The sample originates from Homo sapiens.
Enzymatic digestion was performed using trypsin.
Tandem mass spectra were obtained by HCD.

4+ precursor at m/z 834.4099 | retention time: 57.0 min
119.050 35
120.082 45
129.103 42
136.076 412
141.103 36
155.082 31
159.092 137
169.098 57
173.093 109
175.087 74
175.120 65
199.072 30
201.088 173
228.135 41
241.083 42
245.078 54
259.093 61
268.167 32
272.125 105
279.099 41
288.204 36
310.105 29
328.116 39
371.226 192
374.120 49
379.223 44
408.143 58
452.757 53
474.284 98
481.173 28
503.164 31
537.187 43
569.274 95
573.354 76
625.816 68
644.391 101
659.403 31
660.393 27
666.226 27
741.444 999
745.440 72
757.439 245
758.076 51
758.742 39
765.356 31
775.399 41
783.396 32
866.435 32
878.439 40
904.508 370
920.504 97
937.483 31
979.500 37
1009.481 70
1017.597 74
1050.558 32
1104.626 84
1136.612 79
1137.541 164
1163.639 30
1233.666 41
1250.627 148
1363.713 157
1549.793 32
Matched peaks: 136.08 = immonium Y; 141.10 = int. PA-CO; 159.09 = immonium W; 169.10 = int. PA; 173.09 = a2; 175.12 = y1; 201.09 = b2; 241.08 = int. EE-H2O; 245.08 = int. DE; 259.09 = int. EE; 268.17 = int. PAV; 272.13 = b3; 279.10 = int. YD; 288.20 = y2; 371.23 = y6(2+); 374.12 = int. DEE; 408.14 = int. YDE; 452.76 = y7(2+); 474.28 = y3; 481.17 = int. W(ox)YD; 503.16 = int. DEEE; 537.19 = int. YDEE; 569.27 = b11(2+); 573.35 = y4; 625.82 = b12(2+); 644.39 = y5; 741.44 = y6; 765.36 = b8; 783.40 = b14(2+); 878.44 = b9; 904.51 = y7; 1009.48 = b10; 1017.60 = y8; 1104.63 = y9; 1137.54 = b11; 1233.67 = y10; 1250.63 = b12; 1363.71 = b13
Plausible peptides:
1) AEALDGAHLMQILW(ox)YDEEESLYPAVWLR (firm)
PTMs: oxidation on W14; Chemical formula: C153H224N36O46S; Precursor error: +2.7 ppm; Bond coverage: 19 of 27; Taxon: Homo sapiens; Observed mass: 3333.610 Da